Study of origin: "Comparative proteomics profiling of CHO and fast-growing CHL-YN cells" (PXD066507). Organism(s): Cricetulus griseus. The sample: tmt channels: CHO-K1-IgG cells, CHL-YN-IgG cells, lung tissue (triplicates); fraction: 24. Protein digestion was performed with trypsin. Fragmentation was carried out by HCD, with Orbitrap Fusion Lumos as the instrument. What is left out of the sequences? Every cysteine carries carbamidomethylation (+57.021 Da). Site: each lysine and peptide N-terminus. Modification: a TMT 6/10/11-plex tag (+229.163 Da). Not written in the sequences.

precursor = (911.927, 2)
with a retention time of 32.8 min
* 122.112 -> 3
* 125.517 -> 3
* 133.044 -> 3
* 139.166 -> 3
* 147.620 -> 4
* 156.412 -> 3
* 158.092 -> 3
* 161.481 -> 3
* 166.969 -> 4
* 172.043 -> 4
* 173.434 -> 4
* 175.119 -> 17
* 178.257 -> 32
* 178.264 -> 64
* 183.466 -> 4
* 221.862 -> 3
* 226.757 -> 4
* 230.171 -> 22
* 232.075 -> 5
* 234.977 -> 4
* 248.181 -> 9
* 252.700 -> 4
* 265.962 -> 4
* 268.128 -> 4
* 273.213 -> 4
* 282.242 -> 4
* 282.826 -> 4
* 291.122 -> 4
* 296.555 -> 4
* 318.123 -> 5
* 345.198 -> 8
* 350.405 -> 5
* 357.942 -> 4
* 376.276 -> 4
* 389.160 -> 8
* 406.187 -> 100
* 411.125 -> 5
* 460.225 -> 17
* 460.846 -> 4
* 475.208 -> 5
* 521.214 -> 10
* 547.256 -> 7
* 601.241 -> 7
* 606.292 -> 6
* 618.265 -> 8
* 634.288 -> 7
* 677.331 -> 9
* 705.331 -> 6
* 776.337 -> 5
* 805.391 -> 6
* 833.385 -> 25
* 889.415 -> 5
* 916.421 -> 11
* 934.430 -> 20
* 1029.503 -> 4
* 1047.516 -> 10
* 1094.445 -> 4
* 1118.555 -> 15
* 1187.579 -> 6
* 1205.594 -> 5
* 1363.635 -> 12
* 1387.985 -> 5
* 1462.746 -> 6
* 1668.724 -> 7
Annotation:
| m/z | ion |
|---|---|
| 133.044 | imm C(cam) |
| 158.092 | y1-NH3 |
| 175.119 | y1 |
| 230.171 | cleaved tag |
| 232.075 | int AC |
| 318.123 | y2-NH3 |
| 345.198 | b1 |
| 389.160 | y3-NH3 |
| 406.187 | y3 |
| 460.225 | b2 |
| 521.214 | y4 |
| 547.256 | b3 |
| 601.241 | y5-NH3 |
| 606.292 | a4 |
| 618.265 | y5 |
| 634.288 | b4 |
| 677.331 | a5 |
| 705.331 | b5 |
| 776.337 | y7 |
| 805.391 | a6 |
| 833.385 | b6 |
| 889.415 | y8 |
| 916.421 | b7-H2O |
| 934.430 | b7 |
| 1029.503 | b8-H2O |
| 1047.516 | b8 |
| 1118.555 | b9 |
| 1187.579 | b10-H2O |
| 1205.594 | b10 |
| 1363.635 | y13 |
Best match: DDSSAQTLASPN(+0.98)ACR
Probability correct: 0.99
Other candidates: none close
Theoretical neutral mass: 1821.8366 Da
Intensity explained: 62%
Cleavages seen: 13 of 14
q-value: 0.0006
Precursor neutral mass: 1821.839 Da